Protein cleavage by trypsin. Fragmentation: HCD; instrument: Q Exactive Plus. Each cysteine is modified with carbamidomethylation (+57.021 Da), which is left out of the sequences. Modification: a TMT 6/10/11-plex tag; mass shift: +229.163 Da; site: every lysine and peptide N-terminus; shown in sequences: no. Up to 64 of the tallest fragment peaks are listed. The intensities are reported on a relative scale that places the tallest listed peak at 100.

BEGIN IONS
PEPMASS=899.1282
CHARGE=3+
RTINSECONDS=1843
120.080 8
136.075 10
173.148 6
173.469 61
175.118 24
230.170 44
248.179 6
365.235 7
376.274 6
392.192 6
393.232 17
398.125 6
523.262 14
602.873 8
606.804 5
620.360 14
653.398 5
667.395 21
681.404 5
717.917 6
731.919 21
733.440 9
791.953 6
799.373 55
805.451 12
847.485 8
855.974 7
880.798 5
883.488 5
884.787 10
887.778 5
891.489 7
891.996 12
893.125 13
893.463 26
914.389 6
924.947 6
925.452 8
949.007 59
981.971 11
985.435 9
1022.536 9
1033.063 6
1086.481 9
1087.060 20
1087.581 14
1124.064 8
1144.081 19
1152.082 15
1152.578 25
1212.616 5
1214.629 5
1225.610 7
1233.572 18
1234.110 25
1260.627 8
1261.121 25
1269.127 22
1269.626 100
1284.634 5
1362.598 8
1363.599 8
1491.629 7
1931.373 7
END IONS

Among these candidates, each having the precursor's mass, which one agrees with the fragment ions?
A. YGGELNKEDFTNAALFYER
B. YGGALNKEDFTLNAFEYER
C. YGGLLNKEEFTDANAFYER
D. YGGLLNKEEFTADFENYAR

Answer: D
Matched b and y ion counts: 4 for A, 5 for B, 21 for C and 27 for D.

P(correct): 99%
Fragment assignments:
| m/z | ion |
|---|---|
| 175.118 | y1 |
| 523.262 | y4 |
| 799.373 | y6 |
| 914.389 | y7 |
| 985.435 | y8 |
| 1086.481 | y9 |
| 1362.598 | y11 |
| 1491.629 | y12 |
| 924.947 | y13 2+ |
| 981.971 | y14 2+ |
| 1152.082 | y18 2+ |
| 393.232 | b1 |
| 620.360 | b4 |
| 733.440 | b5 |
| 847.485 | b6 |
| 602.873 | b7 2+ |
| 667.395 | b8 2+ |
| 731.919 | b9 2+ |
| 805.451 | b10 2+ |
| 855.974 | b11 2+ |
| 891.489 | b12 2+ |
| 949.007 | b13 2+ |
| 1022.536 | b14 2+ |
| 1087.060 | b15 2+ |
| 1144.081 | b16 2+ |
| 1225.610 | b17 2+ |
| 1261.121 | b18 2+ |
| 392.192 | y3-NH3 |
| 365.235 | a1 |
| 893.125 | prec-H2O 3+ |
| 893.463 | prec-NH3 3+ |
| 120.080 | immonium F |
| 136.075 | immonium Y |
| 230.170 | intact tag |
| 891.996 | b12 2+ isotope |
| 925.452 | y13 2+ isotope |
| 1152.578 | y18 2+ isotope |
| 1363.599 | y11 isotope |